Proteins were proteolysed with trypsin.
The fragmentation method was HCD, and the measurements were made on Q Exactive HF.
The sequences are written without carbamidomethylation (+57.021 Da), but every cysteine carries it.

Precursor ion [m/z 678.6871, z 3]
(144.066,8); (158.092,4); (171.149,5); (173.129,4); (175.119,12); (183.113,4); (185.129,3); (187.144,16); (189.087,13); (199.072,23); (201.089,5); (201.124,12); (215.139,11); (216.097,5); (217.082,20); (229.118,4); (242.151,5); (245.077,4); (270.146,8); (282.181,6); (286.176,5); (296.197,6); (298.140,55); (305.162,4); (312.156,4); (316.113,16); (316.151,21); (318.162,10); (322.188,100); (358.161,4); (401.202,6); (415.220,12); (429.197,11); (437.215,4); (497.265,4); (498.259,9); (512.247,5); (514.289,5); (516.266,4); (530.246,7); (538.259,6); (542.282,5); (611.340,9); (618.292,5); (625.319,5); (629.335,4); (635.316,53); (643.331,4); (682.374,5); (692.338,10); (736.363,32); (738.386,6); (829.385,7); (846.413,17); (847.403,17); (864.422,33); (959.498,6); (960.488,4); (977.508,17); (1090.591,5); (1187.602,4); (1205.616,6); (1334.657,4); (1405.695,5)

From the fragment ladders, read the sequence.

The precursor sits at m/z 678.6871 with charge 3+, so the neutral mass is 2033.039 Da.

With water plus a proton (19.018) as the starting point, the y ladder from the C-terminus reads:
y1 175.119: +156.101 = R
y2 322.188: +147.069 = F
y3 437.215: +115.027 = D
y4 538.259: +101.044 = T
y5 635.316: +97.057 = P
y6 736.363: +101.047 = T
y7 864.422: +128.059 = Q
y8 977.508: +113.086 = L/I
y9 1090.591: +113.083 = L/I
y10 1205.616: +115.025 = D
y11 1334.657: +129.041 = E
y12 1405.695: +71.038 = A
How far from the last y ion to MH+? 628.35 = an unread stretch

b series, N-terminal end first, starting from the mass of a proton (1.007):
b2 217.082: +216.075 = maybe D + T, or E + S; order not shown
b3 316.151: +99.069 = V
b4 415.220: +99.069 = V
b5 516.266: +101.046 = T

Given the precursor mass, the b ion at 516.266 and the y ion at 1405.695 break bonds that are 113.09 apart: L/I

So far the sequence reads [216.075]VVTLAEDLLQTPTDFR, with masses in place of the unread parts. Any L could be I.

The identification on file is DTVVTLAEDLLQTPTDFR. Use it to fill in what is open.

216.075 = DT (calculated 216.075)
Total: 2033.032 Da calculated, 2033.039 Da from the precursor.

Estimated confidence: 99%
Interpreted peaks: 175.119 = y1, 322.188 = y2, 437.215 = y3, 538.259 = y4, 635.316 = y5, 318.162 = y5²⁺, 736.363 = y6, 864.422 = y7, 977.508 = y8, 1090.591 = y9, 1205.616 = y10, 1334.657 = y11, 1405.695 = y12, 217.082 = b2, 316.151 = b3, 415.220 = b4, 516.266 = b5, 158.092 = y1-NH3, 305.162 = y2-NH3, 618.292 = y5-NH3, 846.413 = y7-H2O, 847.403 = y7-NH3, 959.498 = y8-H2O, 960.488 = y8-NH3, 1187.602 = y10-H2O, 199.072 = b2-H2O, 298.140 = b3-H2O, 498.259 = b5-H2O, 611.340 = b6-H2O, 682.374 = b7-H2O, 189.087 = a2, 173.129 = internal TV-CO, 183.113 = internal TV-H2O, 185.129 = internal LA, 187.144 = internal TL-CO, 201.089 = internal AE, 201.124 = internal TV, 215.139 = internal TL, 229.118 = internal DL, 242.151 = internal LQ, 245.077 = internal ED, 286.176 = internal TLA, 316.113 = internal AED, 358.161 = internal EDL, 429.197 = internal LAED